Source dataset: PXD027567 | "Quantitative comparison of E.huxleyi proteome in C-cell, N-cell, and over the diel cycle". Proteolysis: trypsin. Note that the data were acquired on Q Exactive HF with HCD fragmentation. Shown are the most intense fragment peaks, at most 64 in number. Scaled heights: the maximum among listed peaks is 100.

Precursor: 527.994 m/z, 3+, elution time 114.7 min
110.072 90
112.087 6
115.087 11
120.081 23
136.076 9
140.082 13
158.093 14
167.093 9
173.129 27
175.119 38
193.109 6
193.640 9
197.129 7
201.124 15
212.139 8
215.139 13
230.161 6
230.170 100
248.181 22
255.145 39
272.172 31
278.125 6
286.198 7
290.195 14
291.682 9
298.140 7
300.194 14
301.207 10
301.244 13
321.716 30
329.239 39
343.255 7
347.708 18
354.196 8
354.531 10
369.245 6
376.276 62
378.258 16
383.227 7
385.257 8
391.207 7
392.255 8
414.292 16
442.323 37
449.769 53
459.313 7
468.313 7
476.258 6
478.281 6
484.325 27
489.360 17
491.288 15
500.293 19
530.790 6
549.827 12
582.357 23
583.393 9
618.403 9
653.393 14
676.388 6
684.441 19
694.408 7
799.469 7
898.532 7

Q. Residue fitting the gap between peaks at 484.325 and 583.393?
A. Gap of 99.068 observed, consistent with residue mass 99.068 for valine (V).

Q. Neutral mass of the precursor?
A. The m/z less the proton mass (1.00728), all multiplied by 3, is 1580.960 Da.

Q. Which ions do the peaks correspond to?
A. {"112.087": "immonium R-NH3", "158.093": "y1-NH3", "175.119": "y1", "193.640": "b1^2", "230.170": "whole tag", "255.145": "y2-NH3", "272.172": "y2", "291.682": "b3-NH3^2", "300.194": "b3^2", "385.257": "y3", "392.255": "b5^2", "449.769": "b6^2", "468.313": "b2-NH3", "484.325": "y4", "491.288": "b7-H2O^2", "500.293": "b7^2", "549.827": "b8^2", "582.357": "b3-NH3", "583.393": "y5", "653.393": "b4-NH3", "684.441": "y6", "799.469": "y7", "898.532": "b6"}

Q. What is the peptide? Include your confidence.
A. (tmt)-RVNALDTVVIPR (confidence 99%)

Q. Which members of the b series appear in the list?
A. b1, b3, b5, b6, b7 and b8.

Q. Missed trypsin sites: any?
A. The count is 1, after R1.

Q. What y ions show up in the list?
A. y1, y2, y3, y4, y5, y6 and y7.